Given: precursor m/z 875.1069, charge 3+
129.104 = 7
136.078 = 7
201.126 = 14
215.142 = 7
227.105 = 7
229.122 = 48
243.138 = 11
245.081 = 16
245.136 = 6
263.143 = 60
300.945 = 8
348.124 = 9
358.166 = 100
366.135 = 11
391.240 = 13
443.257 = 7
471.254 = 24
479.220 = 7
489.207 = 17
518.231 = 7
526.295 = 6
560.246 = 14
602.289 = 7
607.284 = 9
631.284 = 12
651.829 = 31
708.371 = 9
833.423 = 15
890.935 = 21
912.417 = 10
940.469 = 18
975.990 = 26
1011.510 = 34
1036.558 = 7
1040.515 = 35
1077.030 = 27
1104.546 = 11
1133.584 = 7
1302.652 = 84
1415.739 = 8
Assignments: y2 = 263.143, y3 = 391.240, y9 = 1104.546, y11 = 1302.652, y11^2 = 651.829, y12 = 1415.739, y12^2 = 708.371, y14^2 = 833.423, y15^2 = 890.935, y16^2 = 940.469, y17^2 = 975.990, y18^2 = 1011.510, y19^2 = 1077.030, y20^2 = 1133.584, b2 = 229.122, b3 = 358.166, b4 = 471.254, b5 = 602.289, a2 = 201.126, a4 = 443.257, internal EL-CO = 215.142, internal PE = 227.105, internal EL = 243.138, internal DE = 245.081, internal LM = 245.136, internal DSY-H2O = 348.124, internal DSY = 366.135, internal DSYI = 479.220, internal DELM = 489.207, imm. Y = 136.078
What it could be:
1) IDELMAAVDSYIPTPERDTDKPF [99%]
Precursor error: +17.7 ppm; Explained intensity: 85%; Bonds covered: 13 of 22; Protein match: Elongation factor Tu (tuf, A0A1D2KGU1); Residues: 189-211; Organism: Brochothrix thermosphacta; Observed mass: 2622.299 Da; Peptide ends: one end was not made by the enzyme

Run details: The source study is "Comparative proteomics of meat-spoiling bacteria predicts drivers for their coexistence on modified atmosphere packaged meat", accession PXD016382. Sample details: material: bacterial cells; medium: meat simulation medium; time: exponential growth phase. Digest: trypsin. Note that the data were acquired on Q Exactive HF-X with HCD fragmentation.